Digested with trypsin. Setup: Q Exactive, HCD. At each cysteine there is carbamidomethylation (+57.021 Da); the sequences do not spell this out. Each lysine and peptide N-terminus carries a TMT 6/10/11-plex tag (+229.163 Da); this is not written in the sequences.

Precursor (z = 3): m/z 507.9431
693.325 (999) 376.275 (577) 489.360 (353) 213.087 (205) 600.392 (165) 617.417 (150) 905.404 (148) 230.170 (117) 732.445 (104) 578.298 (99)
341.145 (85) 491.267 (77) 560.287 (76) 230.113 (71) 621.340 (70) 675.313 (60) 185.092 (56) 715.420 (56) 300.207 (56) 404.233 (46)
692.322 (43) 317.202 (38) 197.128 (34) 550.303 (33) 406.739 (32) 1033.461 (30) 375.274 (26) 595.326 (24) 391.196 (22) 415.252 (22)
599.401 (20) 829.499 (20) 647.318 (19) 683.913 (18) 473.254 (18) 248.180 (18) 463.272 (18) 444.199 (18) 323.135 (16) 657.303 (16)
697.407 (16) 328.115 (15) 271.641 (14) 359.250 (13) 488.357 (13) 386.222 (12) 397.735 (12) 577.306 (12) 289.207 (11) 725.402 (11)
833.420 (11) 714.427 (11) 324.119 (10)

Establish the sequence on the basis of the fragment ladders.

Precursor at m/z 507.9431 and 3+, hence neutral mass 1520.807 Da.

Start at 19.018 (water plus a proton) and follow the y series from the C-terminus:
y1 376.275: +357.257 = K(+229.16)
y2 489.360: +113.085 = L/I
y3 617.417: +128.057 = Q
y4 732.445: +115.028 = D
y5 829.499: +97.054 = P
Between the last y ion and the whole peptide (MH+): 692.32 = a gap (residues unknown)

b series from the N-terminal end, starting value H+ (1.007):
b1 317.202: +316.195 = S with the terminal +229.16
b2 404.233: +87.031 = S
b3 491.267: +87.034 = S
b4 578.298: +87.031 = S
b5 693.325: +115.027 = D
b7 905.404: +212.079 = a gap, perhaps D + P
b8 1033.461: +128.057 = Q
From: last b ion; to: whole peptide (MH+ - H2O); difference: 470.34 = a gap, perhaps K(+229.16) + L/I

The assignment is SSSSDPDQLK, and calculation gives its mass as 1520.809 Da. The ladders do not distinguish L from I.

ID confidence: 99%
Fragment ions: {"185.092": "internal DP-CO", "213.087": "internal DP", "230.170": "intact tag", "289.207": "a1", "317.202": "b1", "328.115": "internal DPD", "341.145": "internal PDQ", "359.250": "y1-NH3", "376.275": "y1", "386.222": "b2-H2O", "404.233": "b2", "406.739": "y5-NH3^2", "415.252": "y5^2", "463.272": "a3", "473.254": "b3-H2O", "489.360": "y2", "491.267": "b3", "550.303": "a4", "560.287": "b4-H2O", "578.298": "b4", "600.392": "y3-NH3", "617.417": "y3", "675.313": "b5-H2O", "693.325": "b5", "714.427": "y4-H2O", "715.420": "y4-NH3", "732.445": "y4", "829.499": "y5", "905.404": "b7", "1033.461": "b8"}